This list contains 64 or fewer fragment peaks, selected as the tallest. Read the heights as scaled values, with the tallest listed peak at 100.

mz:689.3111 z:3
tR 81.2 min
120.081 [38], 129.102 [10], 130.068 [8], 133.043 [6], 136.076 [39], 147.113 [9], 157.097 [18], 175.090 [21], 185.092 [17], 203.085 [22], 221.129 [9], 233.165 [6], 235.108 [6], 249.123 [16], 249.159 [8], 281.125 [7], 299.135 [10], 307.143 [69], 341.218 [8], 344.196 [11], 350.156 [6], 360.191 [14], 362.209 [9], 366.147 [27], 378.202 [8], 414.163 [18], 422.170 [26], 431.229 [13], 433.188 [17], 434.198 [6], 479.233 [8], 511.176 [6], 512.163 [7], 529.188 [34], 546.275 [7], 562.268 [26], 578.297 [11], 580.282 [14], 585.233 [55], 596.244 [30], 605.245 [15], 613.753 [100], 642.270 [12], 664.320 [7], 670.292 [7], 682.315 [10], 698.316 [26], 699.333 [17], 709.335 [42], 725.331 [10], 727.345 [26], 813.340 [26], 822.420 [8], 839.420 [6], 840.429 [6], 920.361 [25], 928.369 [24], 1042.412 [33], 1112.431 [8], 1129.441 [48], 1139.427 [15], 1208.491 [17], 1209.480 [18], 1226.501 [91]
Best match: MAYLTFIPSNDDIYDC[Carbamidomethyl]K
ID confidence: firm, 99%
Modified residues: carbamidomethylation on C16 | Molecular formula: C92H136N20O30S2 | Calculated mass: 2064.9173 Da | Precursor mass error: -2.8 ppm | Matched intensity: 82% | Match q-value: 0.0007 | Measured neutral mass: 2064.911 Da
What each peak is: 147.113 -> y1, 307.143 -> y2, 422.170 -> y3, 585.233 -> y4, 698.316 -> y5, 813.340 -> y6, 928.369 -> y7, 1042.412 -> y8, 1129.441 -> y9, 1226.501 -> y10, 613.753 -> y10++, 670.292 -> y11++, 203.085 -> b2, 366.147 -> b3, 479.233 -> b4, 580.282 -> b5, 727.345 -> b6, 840.429 -> b7, 129.102 -> y1-H2O, 1112.431 -> y9-NH3, 1208.491 -> y10-H2O, 1209.480 -> y10-NH3, 605.245 -> y10-NH3++, 562.268 -> b5-H2O, 709.335 -> b6-H2O, 822.420 -> b7-H2O, 175.090 -> a2, 157.097 -> internal PS-CO, 185.092 -> internal PS, 221.129 -> internal TF-CO, 235.108 -> internal AY, 249.123 -> internal TF, 281.125 -> internal PSN-H2O, 299.135 -> internal PSN, 344.196 -> internal LTF-H2O, 360.191 -> internal YLT-H2O, 362.209 -> internal LTF, 378.202 -> internal YLT, 414.163 -> internal PSND, 529.188 -> internal PSNDD, 642.270 -> internal PSNDDI, 120.081 -> immonium F, 133.043 -> immonium C(cam), 136.076 -> immonium Y

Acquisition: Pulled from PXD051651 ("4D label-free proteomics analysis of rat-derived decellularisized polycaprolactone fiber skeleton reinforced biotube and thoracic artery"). The sample originates from Rattus norvegicus. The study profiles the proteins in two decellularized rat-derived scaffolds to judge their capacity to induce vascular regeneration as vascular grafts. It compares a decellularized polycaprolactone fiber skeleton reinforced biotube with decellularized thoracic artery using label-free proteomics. The sample: material: decellularized polycaprolactone fiber reinforced biotube. Proteins were cut into peptides with trypsin. Recorded with HCD fragmentation (instrument: Orbitrap Fusion).